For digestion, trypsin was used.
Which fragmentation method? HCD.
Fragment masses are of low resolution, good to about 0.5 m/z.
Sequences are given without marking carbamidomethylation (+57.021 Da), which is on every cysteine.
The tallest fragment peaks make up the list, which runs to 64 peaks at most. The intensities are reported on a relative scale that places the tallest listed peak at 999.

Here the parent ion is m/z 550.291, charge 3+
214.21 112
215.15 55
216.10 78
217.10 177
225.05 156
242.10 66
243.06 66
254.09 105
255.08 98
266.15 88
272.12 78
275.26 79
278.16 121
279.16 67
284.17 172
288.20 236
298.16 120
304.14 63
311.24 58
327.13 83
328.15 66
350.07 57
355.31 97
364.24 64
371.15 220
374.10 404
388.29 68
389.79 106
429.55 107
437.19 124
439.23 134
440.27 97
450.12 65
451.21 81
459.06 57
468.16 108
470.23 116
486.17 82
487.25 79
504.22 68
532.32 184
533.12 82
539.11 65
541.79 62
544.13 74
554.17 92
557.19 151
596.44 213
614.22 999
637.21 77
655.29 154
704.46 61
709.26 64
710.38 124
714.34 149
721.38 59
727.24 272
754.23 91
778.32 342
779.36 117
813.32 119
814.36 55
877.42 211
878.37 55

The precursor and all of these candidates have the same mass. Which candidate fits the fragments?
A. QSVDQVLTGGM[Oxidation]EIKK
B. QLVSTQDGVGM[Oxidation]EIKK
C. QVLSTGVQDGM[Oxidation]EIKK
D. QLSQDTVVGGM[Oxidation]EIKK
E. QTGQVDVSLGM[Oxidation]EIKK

Select D (QLSQDTVVGGM[Oxidation]EIKK). Counting the matched b and y ions gives 7 for A, 8 for B, 6 for C, 11 for D and 4 for E.

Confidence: 0.99
Annotation: a2 214.21 | b2-NH3 225.05 | b2 242.10 | y2 275.26 | b3-H2O 311.24 | y3 388.29 | y7(2+) 389.79 | y8(2+) or b4-H2O 439.23 | y13(3+) 470.23 | b5-H2O 554.17 | b6-H2O 655.29 | y6 721.38 | y7 778.32 | y7 M+1 779.36 | y8 877.42 | y8 M+1 878.37